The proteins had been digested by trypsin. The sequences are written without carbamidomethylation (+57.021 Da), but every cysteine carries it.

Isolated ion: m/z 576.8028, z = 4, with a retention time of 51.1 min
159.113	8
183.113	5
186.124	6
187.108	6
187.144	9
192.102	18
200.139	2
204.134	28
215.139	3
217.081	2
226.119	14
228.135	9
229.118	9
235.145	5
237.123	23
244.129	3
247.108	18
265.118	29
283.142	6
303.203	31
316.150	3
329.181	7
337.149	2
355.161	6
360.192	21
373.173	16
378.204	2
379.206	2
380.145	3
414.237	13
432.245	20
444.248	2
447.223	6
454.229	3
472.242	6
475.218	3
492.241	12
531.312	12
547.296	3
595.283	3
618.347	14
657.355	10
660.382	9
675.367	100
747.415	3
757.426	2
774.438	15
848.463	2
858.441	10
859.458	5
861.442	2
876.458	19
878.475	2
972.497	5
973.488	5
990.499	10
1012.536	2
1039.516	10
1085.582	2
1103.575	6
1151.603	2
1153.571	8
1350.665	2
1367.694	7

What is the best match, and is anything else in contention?
- YTINPAIAHGISEYVGSVEVGK	confident

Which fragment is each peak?
186.12 -> y2-H2O; 187.11 -> y2-NH3; 187.14 -> TI-CO internal; 200.14 -> IN-CO internal; 204.13 -> y2; 215.14 -> TI internal; 217.08 -> SE internal; 226.12 -> VGS-H2O internal; 228.14 -> IN internal; 229.12 -> VE internal; 237.12 -> a2; 244.13 -> VGS internal; 247.11 -> b2-H2O; 265.12 -> b2; 283.14 -> NPA internal; 303.20 -> y3; 316.15 -> SVE internal; 329.18 -> y7-H2O(2+); 360.19 -> b3-H2O; 373.17 -> GSVE internal; 378.20 -> b3; 379.21 -> y8-NH3(2+); 380.15 -> SEY internal; 414.24 -> y4-H2O; 432.25 -> y4; 475.22 -> b4-NH3; 492.24 -> b4; 531.31 -> y5; 547.30 -> PAIAHG internal; 618.35 -> y6; 657.36 -> y7-H2O; 675.37 -> y7; 774.44 -> y8; 1153.57 -> y11; 1350.67 -> b13-NH3; 1367.69 -> b13

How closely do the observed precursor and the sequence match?
The mass error is +1.0 ppm, as the calculated m/z is 576.8022.

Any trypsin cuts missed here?
Zero.